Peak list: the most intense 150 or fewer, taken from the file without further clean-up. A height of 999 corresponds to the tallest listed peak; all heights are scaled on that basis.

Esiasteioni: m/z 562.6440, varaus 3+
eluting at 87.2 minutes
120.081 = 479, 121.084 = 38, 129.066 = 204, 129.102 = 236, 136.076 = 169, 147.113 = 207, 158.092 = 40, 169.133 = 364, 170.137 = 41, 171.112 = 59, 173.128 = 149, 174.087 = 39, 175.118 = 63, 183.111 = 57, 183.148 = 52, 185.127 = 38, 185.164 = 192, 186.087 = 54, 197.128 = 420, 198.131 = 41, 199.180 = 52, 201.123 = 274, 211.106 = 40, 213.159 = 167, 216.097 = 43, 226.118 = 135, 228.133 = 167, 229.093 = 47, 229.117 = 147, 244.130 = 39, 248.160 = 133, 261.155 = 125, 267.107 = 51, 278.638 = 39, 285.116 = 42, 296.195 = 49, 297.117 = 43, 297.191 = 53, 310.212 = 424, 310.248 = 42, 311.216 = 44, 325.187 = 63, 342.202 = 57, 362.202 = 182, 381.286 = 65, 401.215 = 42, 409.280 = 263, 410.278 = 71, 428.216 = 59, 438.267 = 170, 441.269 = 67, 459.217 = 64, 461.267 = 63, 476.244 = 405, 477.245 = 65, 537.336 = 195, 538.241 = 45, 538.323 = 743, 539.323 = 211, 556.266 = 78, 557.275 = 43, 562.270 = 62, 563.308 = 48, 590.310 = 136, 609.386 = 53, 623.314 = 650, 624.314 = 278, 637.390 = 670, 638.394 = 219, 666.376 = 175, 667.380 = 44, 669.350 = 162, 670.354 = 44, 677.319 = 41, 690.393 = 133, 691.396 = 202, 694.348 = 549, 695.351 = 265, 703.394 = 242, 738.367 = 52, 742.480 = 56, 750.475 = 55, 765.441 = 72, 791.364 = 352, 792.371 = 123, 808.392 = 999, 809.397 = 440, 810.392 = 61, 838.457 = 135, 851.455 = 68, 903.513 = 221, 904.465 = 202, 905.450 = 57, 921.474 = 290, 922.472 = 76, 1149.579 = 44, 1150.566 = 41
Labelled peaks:
* 147.113 = y1+ +K
* 248.160 = y2+ +T
* 362.202 = y3+ +N
* 476.244 = y4+ +N
* 623.314 = y5+ +F
* 694.348 = y6+ +A
* 808.392 = y7+ +N
* 921.474 = y8+ +L
* 1149.579 = y10+ +EV
* 129.066 = b2+ +GA
* 226.118 = b3+ +P
* 325.187 = b4+ +V
* 438.267 = b5+ +L
* 537.336 = b6+ +V
* 666.376 = b7+ +E
* 765.441 = b8+ +V
* 129.102 = y1-H2O+
* 459.217 = y4-NH3+
* 677.319 = y6-NH3+
* 791.364 = y7-NH3+
* 904.465 = y8-NH3+
* 297.191 = a4+
* 158.092 = internal-NA-CO
* 169.133 = internal-PV-CO
* 185.164 = internal-VL-CO
* 186.087 = internal-NA
* 197.128 = internal-PV
* 201.123 = internal-VE-CO
* 211.106 = internal-VE-H2O
* 213.159 = internal-VL
* 216.097 = internal-NT
* 228.133 = internal-LN
* 229.093 = internal-NN
* 229.117 = internal-VE
* 310.212 = internal-PVL
* 342.202 = internal-LVE
* 409.280 = internal-PVLV
* 441.269 = internal-VLVE
* 538.323 = internal-PVLVE
* 637.390 = internal-PVLVEV
* 120.081 = Imm-F
* 121.084 = Imm-F isotope
* 170.137 = internal-PV-CO isotope
* 198.131 = internal-PV isotope
* 311.216 = internal-PVL isotope
* 477.245 = y4+ isotope
* 539.323 = internal-PVLVE isotope
* 624.314 = y5+ isotope
* 638.394 = internal-PVLVEV isotope
* 667.380 = b7+ isotope
* 695.351 = y6+ isotope
* 792.371 = y7-NH3+ isotope
* 809.397 = y7+ isotope
* 922.472 = y8+ isotope
Match: GAPVLVEVLNAFNNTK
Reliability: 0.99
Next best: -
Chemical formula: C76H124N20O23
Calculated monoisotopic mass: 1684.9148 Da
Cleavages seen: 14 of 15
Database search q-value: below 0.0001
Source protein: Alanine--tRNA ligase (A0A7M7QGL2)
Position in protein: 857-872
Measured neutral mass: 1684.910 Da
Residues whose order the peaks leave open: G1-A2

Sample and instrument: Sampled organism(s): Nasonia vitripennis. Enzyme used for proteolysis: trypsin. The peptides were measured on Q Exactive HF.